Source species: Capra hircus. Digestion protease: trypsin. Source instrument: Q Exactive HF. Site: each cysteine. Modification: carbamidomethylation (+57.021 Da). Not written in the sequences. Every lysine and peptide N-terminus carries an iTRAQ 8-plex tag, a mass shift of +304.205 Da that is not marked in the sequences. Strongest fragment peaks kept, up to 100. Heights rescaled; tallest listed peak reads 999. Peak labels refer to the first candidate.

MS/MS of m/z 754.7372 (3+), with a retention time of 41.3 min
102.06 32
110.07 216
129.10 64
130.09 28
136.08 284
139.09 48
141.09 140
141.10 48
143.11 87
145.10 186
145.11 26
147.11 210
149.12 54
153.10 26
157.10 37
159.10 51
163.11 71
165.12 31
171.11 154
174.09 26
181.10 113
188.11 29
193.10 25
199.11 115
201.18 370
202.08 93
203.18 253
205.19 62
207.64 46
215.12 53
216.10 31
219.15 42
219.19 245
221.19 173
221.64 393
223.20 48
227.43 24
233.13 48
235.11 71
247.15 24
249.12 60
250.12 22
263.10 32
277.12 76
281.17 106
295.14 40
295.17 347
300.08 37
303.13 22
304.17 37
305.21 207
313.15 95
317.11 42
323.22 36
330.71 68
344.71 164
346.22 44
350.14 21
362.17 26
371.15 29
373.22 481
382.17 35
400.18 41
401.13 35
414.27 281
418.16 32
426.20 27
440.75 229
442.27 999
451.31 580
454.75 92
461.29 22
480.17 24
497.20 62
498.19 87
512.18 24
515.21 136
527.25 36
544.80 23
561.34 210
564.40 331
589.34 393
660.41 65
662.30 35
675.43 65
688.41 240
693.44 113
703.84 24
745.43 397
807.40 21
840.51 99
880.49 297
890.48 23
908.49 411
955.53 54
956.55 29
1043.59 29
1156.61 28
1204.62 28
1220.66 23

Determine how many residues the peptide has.
It has 14 residues.

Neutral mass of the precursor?
2261.190 Da [(m/z − 1.00728) × 3].

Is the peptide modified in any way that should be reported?
No modifications to list.

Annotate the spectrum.
m/z 451.31: y1 +K
m/z 564.40: y2 +L
m/z 693.44: y3 +E
m/z 840.51: y4 +F
m/z 955.53: y5 +D
m/z 1156.61: y7 +NS
m/z 442.27: b1 +H
m/z 221.64: b1^2+
m/z 589.34: b2 +F
m/z 295.17: b2^2+
m/z 688.41: b3 +V
m/z 344.71: b3^2+
m/z 745.43: b4 +G
m/z 373.22: b4^2+
m/z 908.49: b5 +Y
m/z 454.75: b5^2+
m/z 675.43: y3-H2O
m/z 890.48: b5-H2O
m/z 544.80: b7-H2O^2+
m/z 414.27: a1
m/z 561.34: a2
m/z 660.41: a3
m/z 880.49: a5
m/z 129.10: internal VG-CO
m/z 157.10: internal VG
m/z 171.11: internal PT-CO
m/z 174.09: internal NS-CO
m/z 181.10: internal PT-H2O
m/z 199.11: internal PT
m/z 202.08: internal NS
m/z 235.11: internal DF-CO
m/z 249.12: internal FE-CO
m/z 263.10: internal DF
m/z 277.12: internal FE
m/z 303.13: internal TNS
m/z 304.17: internal FVG
m/z 317.11: internal NSD
m/z 400.18: internal PTNS
m/z 515.21: internal PTNSD
m/z 102.06: Imm-E
m/z 110.07: Imm-H
m/z 136.08: Imm-Y

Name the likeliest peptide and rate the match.
HFVGYPTNSDFELK [99%]

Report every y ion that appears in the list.
y1, y2, y3, y4, y5 and y7.

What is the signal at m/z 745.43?
What appears at m/z 745.43 is b4, namely the first 4 residues (HFVG), charge 1+.